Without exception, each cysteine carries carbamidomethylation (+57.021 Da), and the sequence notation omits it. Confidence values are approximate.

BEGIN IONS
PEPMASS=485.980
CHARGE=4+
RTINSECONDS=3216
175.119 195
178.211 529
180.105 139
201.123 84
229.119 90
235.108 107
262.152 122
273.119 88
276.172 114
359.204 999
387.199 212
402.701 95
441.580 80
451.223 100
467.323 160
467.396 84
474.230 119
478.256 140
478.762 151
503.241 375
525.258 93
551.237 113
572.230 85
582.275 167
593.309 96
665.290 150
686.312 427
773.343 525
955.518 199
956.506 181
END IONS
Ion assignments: y1 at 175.119, y3²⁺ at 180.105, internal DL-CO at 201.123, internal DL at 229.119, y2 at 262.152, internal FK at 276.172, y3 at 359.204, b3 at 387.199, y8²⁺ at 451.223, y4 at 474.230, y5-NH3 at 572.230, y10²⁺ at 582.275, b5 at 665.290, y6 at 686.312, y7 at 773.343
ID: SGK(+114.04)YDLDFKSPDDPSR (prob. 0.99)
Modified residues: a diglycine remnant of ubiquitin on K3
Molecular formula: C83H125N23O31
Backbone bonds with an ion: 10 of 15
From protein: Alpha-enolase (ENO1, P06733)
Location: 254-269
Organism: Homo sapiens
Measured neutral mass: 1939.891 Da
Residues the ladder does not order: S1-K3, Y4-D5, D7-F8, P11-D12

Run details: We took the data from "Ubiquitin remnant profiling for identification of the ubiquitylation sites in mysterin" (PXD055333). Origin (species): Homo sapiens. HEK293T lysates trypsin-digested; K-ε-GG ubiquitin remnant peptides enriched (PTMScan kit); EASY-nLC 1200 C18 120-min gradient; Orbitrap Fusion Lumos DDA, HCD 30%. Experimental condition: strain: HEK293T; material: cells; genotype: mysterin RING finger mutant (H4014N) overexpression; extract: K-ε-GG ubiquitin remnant peptide enrichment. The sample was digested using trypsin. Recorded with HCD fragmentation (instrument: Orbitrap Fusion Lumos).